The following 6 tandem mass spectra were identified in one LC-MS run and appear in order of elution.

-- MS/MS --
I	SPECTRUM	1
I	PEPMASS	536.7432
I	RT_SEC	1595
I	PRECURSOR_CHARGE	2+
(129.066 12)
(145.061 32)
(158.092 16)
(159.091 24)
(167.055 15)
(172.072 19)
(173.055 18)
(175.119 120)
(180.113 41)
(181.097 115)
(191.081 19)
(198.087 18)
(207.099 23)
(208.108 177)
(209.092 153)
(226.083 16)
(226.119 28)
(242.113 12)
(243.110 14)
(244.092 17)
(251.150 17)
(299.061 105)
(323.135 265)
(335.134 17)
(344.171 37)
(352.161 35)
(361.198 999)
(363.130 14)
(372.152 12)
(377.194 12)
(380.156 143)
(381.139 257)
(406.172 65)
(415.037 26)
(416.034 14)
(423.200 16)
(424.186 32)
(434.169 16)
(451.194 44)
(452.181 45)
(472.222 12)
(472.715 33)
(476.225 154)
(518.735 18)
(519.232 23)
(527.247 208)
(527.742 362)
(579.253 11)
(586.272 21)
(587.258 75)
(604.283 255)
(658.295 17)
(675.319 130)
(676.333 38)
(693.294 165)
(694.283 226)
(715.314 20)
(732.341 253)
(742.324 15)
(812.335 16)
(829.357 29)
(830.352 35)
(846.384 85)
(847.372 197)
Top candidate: QPN[+0.9840]GAQDWR
Confidence: 99%
Other possibilities: n/a
Annotated peaks:
129.066 int. GA
145.061 int. N[+0.9840]G-CO
158.092 y1-NH3
159.091 imm. W
173.055 int. N[+0.9840]G
175.119 y1
208.108 b2-H2O
209.092 b2-NH3
226.119 b2
244.092 int. QD
323.135 b3-H2O
344.171 y2-NH3
361.198 y2
372.152 int. N[+0.9840]GAQ
380.156 b4-H2O
381.139 b4-NH3
424.186 y7^2
451.194 b5-H2O
452.181 b5-NH3
472.715 y8^2
476.225 y3
527.742 precursor-H2O^2
579.253 b6-H2O
586.272 y4-H2O
587.258 y4-NH3
604.283 y4
658.295 y5-NH3
675.319 y5
694.283 b7-H2O
715.314 y6-NH3
732.341 y6
829.357 y7-H2O
847.372 y7

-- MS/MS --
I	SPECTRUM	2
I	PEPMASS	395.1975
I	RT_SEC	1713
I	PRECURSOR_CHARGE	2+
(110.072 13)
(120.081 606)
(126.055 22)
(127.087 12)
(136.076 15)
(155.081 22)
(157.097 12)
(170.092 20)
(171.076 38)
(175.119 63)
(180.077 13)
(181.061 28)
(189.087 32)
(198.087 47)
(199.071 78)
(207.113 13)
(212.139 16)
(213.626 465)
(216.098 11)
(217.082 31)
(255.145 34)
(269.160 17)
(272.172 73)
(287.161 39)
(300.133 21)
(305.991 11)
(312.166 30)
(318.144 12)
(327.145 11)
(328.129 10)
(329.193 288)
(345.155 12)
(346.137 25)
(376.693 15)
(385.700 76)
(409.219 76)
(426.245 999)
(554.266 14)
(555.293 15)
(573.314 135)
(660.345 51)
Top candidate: Q[+0.9840]SFPGPR
Confidence: 95%
Other possibilities: n/a
Annotated peaks:
120.081 imm. F
127.087 int. PG-CO
155.081 int. PG
175.119 y1
189.087 a2
199.071 b2-H2O
213.626 y4^2
217.082 b2
255.145 y2-NH3
272.172 y2
287.161 y5^2
312.166 y3-NH3
329.193 y3
346.137 b3-H2O
409.219 y4-NH3
426.245 y4
573.314 y5
660.345 y6

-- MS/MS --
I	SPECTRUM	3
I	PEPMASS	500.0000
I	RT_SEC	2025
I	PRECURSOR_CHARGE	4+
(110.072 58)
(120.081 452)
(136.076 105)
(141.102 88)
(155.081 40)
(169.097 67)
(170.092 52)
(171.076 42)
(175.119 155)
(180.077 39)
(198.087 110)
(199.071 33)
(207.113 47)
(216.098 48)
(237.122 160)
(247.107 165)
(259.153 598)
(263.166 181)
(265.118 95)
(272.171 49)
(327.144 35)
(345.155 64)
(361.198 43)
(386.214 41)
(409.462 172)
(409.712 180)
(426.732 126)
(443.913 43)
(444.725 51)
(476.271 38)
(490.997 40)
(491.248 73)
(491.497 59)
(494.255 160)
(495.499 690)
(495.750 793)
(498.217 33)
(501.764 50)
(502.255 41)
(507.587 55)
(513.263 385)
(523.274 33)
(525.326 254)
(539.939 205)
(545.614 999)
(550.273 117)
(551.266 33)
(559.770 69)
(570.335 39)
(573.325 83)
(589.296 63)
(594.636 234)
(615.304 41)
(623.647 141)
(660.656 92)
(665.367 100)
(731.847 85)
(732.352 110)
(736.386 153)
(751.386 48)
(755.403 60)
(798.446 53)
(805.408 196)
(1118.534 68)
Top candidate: QSFPGPRQPNGAQDWRR
Confidence: 99%
Other possibilities: n/a
Annotated peaks:
120.081 imm. F
155.081 int. PG
175.119 y1
198.087 b2-H2O
199.071 b2-NH3
216.098 b2
259.153 y3^2
345.155 b3-H2O
409.462 y14^4
409.712 y14^4 13C
444.725 y7^2
494.255 y12^3
495.499 precursor-H2O^4
495.750 precursor-NH3^4
513.263 y13^3
545.614 y14^3
550.273 y9^2
594.636 y15^3
615.304 y4-NH3
623.647 y16^3
731.847 b14-H2O^2
732.352 b14-H2O^2 13C

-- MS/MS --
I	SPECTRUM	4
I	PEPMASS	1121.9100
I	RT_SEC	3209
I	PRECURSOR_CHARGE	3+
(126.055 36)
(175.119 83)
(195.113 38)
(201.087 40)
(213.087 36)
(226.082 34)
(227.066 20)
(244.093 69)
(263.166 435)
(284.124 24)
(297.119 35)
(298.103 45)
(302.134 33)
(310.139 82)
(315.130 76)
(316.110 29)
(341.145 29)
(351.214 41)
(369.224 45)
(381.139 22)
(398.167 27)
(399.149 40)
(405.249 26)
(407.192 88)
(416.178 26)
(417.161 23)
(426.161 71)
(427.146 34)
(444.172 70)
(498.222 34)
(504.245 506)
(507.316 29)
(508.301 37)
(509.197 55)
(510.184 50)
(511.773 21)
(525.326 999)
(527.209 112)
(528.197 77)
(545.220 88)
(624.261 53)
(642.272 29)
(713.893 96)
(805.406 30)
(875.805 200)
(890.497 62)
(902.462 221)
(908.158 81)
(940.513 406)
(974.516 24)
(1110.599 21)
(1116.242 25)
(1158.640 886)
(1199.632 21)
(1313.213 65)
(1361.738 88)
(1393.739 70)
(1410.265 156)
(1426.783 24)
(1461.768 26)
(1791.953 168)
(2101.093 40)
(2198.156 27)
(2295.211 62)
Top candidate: QDAETPPPPDPPAPETLLAPPPLPSTPDPPRR
Confidence: 90%
Other possibilities: n/a
Annotated peaks:
175.119 y1
195.113 int. PP
201.087 int. AE
213.087 int. PD
226.082 b2-H2O
227.066 b2-NH3
244.093 b2
263.166 y4^2
284.124 int. AET-H2O
297.119 b3-H2O
298.103 b3-NH3
302.134 int. AET
310.139 int. PPD
315.130 b3
351.214 int. PPR
405.249 int. PPPL
407.192 int. PPPD
416.178 a4
417.161 int. DAET
426.161 b4-H2O
427.146 b4-NH3
444.172 b4
498.222 int. PSTPD
504.245 int. PPPPD
507.316 y4-H2O
508.301 y4-NH3
511.773 y9^2
525.326 y4
527.209 b5-H2O
528.197 b5-NH3
545.220 b5
624.261 b6-H2O
642.272 b6
713.893 y13^2
1116.242 precursor-NH3^3
1158.640 y22^2
1313.213 y25^2
1361.738 y26^2
1410.265 y27^2
1426.783 y13

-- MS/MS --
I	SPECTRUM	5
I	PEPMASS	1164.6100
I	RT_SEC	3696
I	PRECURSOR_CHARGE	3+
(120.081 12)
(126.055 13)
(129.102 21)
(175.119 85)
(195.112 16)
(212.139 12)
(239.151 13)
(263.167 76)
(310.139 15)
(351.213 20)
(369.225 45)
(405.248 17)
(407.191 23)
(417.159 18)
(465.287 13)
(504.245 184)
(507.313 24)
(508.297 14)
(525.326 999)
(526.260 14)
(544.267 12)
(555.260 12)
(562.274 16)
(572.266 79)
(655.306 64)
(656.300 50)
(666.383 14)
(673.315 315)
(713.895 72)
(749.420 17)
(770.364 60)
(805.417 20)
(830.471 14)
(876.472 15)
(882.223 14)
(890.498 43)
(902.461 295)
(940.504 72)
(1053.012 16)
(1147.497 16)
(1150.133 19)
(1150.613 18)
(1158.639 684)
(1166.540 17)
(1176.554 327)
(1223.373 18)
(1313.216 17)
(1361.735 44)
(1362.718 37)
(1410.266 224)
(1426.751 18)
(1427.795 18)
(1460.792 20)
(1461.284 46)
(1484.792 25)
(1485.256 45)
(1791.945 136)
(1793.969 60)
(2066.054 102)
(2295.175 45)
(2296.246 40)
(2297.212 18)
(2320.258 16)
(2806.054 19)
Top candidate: KQDAETPPPPDPPAPETLLAPPPLPSTPDPPRR
Confidence: 90%
Other possibilities: n/a
Annotated peaks:
120.081 b2-H2O^2
175.119 y1
195.112 int. PP
239.151 b2-H2O
263.167 y4^2
310.139 int. PPD
351.213 int. PPR
405.248 int. PPPL
407.191 int. PPPD
504.245 int. PPPPD
507.313 y4-H2O
508.297 y4-NH3
525.326 y4
572.266 b5
655.306 b6-H2O
656.300 b6-NH3
673.315 b6
713.895 y13^2
749.420 y14^2
770.364 b7
1150.133 y22-NH3^2
1158.639 y22^2
1176.554 b11
1313.216 y25^2
1361.735 y26^2
1410.266 y27^2
1426.751 b28^2
1460.792 y28^2
1461.284 y28^2 13C
2066.054 b20

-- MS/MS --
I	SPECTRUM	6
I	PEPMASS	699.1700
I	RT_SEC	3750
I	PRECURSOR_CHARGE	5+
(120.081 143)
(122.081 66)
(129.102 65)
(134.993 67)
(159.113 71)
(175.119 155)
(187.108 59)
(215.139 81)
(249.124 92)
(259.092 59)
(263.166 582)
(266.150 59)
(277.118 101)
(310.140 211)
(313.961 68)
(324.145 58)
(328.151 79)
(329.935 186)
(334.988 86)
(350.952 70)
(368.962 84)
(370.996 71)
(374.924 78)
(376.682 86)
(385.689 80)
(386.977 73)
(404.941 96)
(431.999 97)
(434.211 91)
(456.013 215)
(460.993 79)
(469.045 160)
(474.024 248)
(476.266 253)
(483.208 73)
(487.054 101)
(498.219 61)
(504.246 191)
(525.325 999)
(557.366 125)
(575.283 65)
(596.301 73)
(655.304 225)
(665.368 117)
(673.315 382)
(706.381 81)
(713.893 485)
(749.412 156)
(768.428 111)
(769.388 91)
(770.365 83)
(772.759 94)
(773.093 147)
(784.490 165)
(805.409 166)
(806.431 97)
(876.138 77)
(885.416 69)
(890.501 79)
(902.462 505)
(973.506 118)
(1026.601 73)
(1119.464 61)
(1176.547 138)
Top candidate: KQDAETPPPPDPPAPETLLAPPPLPSTPDPPRR
Confidence: 90%
Other possibilities: n/a
Annotated peaks:
120.081 b2-H2O^2
175.119 y1
215.139 int. TL
263.166 y4^2
266.150 int. PPA
310.140 int. PPD
328.151 b6-H2O^2
376.682 b7-H2O^2
385.689 b7^2
434.211 b8^2
476.266 y13^3
498.219 int. PSTPD
504.246 int. PPPPD
525.325 y4
575.283 int. PPDPPA
655.304 b6-H2O
665.368 y12^2
673.315 b6
713.893 y13^2
749.412 y14^2
770.365 b7
772.759 y22^3
773.093 y22^3 13C
1176.547 b11

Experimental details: Origin (species): Homo sapiens. Proteins were subjected to digestion with trypsin. The fragmentation method was HCD.